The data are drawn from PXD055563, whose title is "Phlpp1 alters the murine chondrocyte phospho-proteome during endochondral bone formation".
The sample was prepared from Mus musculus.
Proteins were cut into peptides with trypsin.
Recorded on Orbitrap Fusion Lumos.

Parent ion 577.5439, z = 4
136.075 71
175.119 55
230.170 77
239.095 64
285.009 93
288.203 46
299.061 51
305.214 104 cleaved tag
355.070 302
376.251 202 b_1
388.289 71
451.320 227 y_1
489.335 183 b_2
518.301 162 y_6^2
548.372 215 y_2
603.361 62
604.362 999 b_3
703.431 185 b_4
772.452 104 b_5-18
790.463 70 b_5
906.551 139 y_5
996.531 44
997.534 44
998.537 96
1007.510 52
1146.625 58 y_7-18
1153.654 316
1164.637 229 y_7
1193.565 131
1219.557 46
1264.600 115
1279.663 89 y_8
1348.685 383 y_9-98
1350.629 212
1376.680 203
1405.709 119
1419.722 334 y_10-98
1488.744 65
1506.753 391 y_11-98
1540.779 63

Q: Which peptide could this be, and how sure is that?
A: [TMTpro]-ALDVSAS[Phospho]DEEMARPK[TMTpro] - 95%